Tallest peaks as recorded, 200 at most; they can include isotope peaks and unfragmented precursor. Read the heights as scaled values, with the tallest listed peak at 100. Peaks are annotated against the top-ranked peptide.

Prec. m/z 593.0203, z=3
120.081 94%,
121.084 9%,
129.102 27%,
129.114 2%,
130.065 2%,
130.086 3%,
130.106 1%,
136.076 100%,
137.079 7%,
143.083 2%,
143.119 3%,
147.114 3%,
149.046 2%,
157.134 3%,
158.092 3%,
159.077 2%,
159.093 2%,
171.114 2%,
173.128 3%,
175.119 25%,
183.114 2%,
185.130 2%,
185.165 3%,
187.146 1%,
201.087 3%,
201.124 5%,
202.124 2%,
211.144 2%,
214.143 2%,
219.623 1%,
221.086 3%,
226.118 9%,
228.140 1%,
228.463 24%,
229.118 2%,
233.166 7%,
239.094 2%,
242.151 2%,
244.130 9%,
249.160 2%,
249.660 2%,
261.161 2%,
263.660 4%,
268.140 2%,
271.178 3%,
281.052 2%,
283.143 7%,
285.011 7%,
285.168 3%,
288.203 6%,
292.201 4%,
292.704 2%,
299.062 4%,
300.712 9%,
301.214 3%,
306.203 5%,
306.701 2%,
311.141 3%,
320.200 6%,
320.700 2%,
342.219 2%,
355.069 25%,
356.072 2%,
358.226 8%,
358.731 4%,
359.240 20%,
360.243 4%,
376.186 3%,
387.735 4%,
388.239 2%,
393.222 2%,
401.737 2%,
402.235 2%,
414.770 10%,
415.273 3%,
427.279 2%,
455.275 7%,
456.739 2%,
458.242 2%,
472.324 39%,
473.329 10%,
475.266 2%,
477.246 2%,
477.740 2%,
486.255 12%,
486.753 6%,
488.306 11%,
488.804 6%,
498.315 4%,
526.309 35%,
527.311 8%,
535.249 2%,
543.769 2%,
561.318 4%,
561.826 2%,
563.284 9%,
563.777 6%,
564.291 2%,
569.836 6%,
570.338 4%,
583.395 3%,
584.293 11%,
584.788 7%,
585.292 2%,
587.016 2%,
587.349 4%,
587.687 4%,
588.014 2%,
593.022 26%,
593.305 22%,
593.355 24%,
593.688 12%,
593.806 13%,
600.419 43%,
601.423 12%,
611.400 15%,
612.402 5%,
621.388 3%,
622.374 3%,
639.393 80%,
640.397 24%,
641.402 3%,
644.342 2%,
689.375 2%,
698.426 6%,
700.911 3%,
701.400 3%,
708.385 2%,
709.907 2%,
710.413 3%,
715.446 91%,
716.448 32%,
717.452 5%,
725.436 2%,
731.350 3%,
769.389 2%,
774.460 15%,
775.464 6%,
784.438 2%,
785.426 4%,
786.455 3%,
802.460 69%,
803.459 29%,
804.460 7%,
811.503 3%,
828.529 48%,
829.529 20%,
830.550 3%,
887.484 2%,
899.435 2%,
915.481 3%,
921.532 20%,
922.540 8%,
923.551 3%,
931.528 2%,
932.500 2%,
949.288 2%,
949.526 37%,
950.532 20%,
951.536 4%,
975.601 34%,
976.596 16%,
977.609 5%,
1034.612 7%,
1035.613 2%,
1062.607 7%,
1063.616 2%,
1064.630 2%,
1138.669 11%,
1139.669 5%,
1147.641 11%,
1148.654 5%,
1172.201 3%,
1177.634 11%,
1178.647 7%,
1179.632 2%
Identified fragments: [(175.119, "y1"), (288.203, "y2"), (359.240, "y3"), (472.324, "y4"), (600.419, "y5"), (300.712, "y5²⁺"), (715.446, "y6"), (358.226, "y6²⁺"), (828.529, "y7"), (414.770, "y7²⁺"), (975.601, "y8"), (488.306, "y8²⁺"), (1138.669, "y9"), (569.836, "y9²⁺"), (285.168, "b2"), (455.275, "b4"), (228.140, "b4²⁺"), (526.309, "b5"), (263.660, "b5²⁺"), (639.393, "b6"), (320.200, "b6²⁺"), (802.460, "b7"), (401.737, "b7²⁺"), (949.526, "b8"), (475.266, "b8²⁺"), (1062.607, "b9"), (1177.634, "b10"), (709.907, "b12²⁺"), (158.092, "y1-NH3"), (271.178, "y2-NH3"), (342.219, "y3-NH3"), (583.395, "y5-NH3"), (292.201, "y5-NH3²⁺"), (698.426, "y6-NH3"), (811.503, "y7-NH3"), (561.318, "y9-NH3²⁺"), (268.140, "b2-NH3"), (219.623, "b4-NH3²⁺"), (621.388, "b6-H2O"), (622.374, "b6-NH3"), (784.438, "b7-H2O"), (785.426, "b7-NH3"), (393.222, "b7-NH3²⁺"), (931.528, "b8-H2O"), (932.500, "b8-NH3"), (700.911, "b12-H2O²⁺"), (701.400, "b12-NH3²⁺"), (427.279, "a4"), (498.315, "a5"), (611.400, "a6"), (774.460, "a7"), (921.532, "a8"), (1034.612, "a9"), (587.016, "prec-H2O³⁺"), (587.349, "prec-NH3³⁺"), (593.022, "prec³⁺"), (143.119, "int. AV-CO"), (157.134, "int. AL-CO"), (171.114, "int. AV"), (185.130, "int. AL"), (201.124, "int. ID-CO"), (229.118, "int. ID"), (233.166, "int. FI-CO"), (242.151, "int. AVA"), (244.130, "int. DK"), (261.161, "int. FI"), (283.143, "int. YF-CO"), (311.141, "int. YF"), (376.186, "int. FID"), (120.081, "Imm-F"), (129.114, "Imm-R"), (136.076, "Imm-Y"), (121.084, "Imm-F+i"), (137.079, "Imm-Y+i"), (292.704, "y5-NH3²⁺+i"), (301.214, "y5²⁺+i"), (320.700, "b6²⁺+i"), (358.731, "y6²⁺+i"), (360.243, "y3+i"), (402.235, "b7²⁺+i"), (415.273, "y7²⁺+i"), (473.329, "y4+i"), (488.804, "y8²⁺+i"), (527.311, "b5+i"), (570.338, "y9²⁺+i"), (587.687, "prec-NH3³⁺+i"), (593.355, "prec³⁺+i"), (593.688, "prec³⁺+2i"), (601.423, "y5+i"), (612.402, "a6+i"), (640.397, "b6+i"), (641.402, "b6+2i"), (710.413, "b12²⁺+i"), (716.448, "y6+i"), (717.452, "y6+2i"), (775.464, "a7+i"), (803.459, "b7+i"), (804.460, "b7+2i"), (829.529, "y7+i"), (922.540, "a8+i"), (923.551, "a8+2i"), (950.532, "b8+i"), (951.536, "b8+2i"), (976.596, "y8+i"), (1035.613, "a9+i"), (1063.616, "b9+i"), (1139.669, "y9+i"), (1178.647, "b10+i")]
Sequence: QRAVALYFIDKLALR
How sure: confident
Alternatives: none close
Modifications: none
Calculated monoisotopic mass: 1776.0410 Da
Precursor error: -1.1 ppm
Cleavages seen: 12 of 14
Measured neutral mass: 1776.039 Da
Stretches of unproven order: Q1-R2, A3-V4

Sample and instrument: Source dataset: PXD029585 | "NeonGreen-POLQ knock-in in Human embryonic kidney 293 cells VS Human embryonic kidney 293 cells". The sample material stems from Homo sapiens. Conditions of this sample: strain: HEK-293T; material: nuclear extract; extract: mNeonGreen-Trap immunoprecipitation. Protease used: trypsin. Recorded with HCD fragmentation (instrument: Orbitrap Exploris 480).